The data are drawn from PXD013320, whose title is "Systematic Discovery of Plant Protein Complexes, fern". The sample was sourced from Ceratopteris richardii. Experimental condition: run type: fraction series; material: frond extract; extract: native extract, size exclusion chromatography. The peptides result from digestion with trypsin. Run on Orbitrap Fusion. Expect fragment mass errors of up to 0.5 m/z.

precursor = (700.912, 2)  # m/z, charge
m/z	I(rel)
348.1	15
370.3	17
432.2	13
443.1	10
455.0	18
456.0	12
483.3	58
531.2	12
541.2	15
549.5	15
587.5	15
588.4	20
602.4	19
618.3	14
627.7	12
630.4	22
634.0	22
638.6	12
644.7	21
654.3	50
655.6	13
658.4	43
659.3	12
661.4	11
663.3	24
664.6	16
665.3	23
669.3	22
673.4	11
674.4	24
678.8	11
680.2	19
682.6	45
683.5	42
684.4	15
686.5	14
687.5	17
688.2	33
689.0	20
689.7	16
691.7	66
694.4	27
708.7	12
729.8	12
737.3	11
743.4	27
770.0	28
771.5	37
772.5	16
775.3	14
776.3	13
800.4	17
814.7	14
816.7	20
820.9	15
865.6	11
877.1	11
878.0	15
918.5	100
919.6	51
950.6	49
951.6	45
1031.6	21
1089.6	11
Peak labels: 432.2 -> y4, 658.4 -> y6 +PE, 771.5 -> y7 +I, 918.5 -> y8 +F, 1031.6 -> y9 +I, 370.3 -> b5, 483.3 -> b6 +I, 630.4 -> b7 +F, 743.4 -> b8 +I, 691.7 -> precursor-H2O^2, 659.3 -> y6 isotope, 772.5 -> y7 isotope, 919.6 -> y8 isotope
Sequence: LGAAGIFIPEALTK - 90%
Modified residues: none
Chemical formula: C66H109N15O18
Explained intensity: 33%
Backbone bonds with an ion: 5 of 13
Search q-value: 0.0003
Neutral mass: 1399.809 Da